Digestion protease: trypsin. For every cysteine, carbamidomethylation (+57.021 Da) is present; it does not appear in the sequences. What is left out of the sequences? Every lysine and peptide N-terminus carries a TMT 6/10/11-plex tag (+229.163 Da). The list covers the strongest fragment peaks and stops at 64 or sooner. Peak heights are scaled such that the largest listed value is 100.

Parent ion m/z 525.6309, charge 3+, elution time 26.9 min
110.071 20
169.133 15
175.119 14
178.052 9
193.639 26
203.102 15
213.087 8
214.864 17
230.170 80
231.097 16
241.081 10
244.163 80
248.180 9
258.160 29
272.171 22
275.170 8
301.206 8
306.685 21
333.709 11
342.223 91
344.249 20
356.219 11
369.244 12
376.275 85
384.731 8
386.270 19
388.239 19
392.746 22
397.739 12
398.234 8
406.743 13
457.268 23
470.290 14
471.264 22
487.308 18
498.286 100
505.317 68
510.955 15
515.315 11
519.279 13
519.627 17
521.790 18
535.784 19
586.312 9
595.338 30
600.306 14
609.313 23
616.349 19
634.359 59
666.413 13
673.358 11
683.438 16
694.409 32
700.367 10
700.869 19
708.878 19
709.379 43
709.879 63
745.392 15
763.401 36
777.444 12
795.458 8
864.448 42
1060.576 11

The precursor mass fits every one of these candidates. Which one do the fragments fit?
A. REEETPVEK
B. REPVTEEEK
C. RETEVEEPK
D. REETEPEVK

Option B.

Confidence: confident
Peak annotations: [(376.275, "y1"), (505.317, "y2"), (634.359, "y3"), (763.401, "y4"), (864.448, "y5"), (1060.576, "y7"), (386.270, "b1"), (193.639, "b1^2"), (515.315, "b2"), (258.160, "b2^2"), (306.685, "b3^2"), (356.219, "b4^2"), (406.743, "b5^2"), (471.264, "b6^2"), (535.784, "b7^2"), (600.306, "b8^2"), (487.308, "y2-H2O"), (616.349, "y3-H2O"), (745.392, "y4-H2O"), (498.286, "b2-NH3"), (595.338, "b3-NH3"), (694.409, "b4-NH3"), (795.458, "b5-NH3"), (397.739, "b5-H2O^2"), (398.234, "b5-NH3^2"), (519.627, "precursor-H2O^3"), (203.102, "internal TE-CO"), (213.087, "internal TE-H2O"), (231.097, "internal TE"), (230.170, "tag ion")]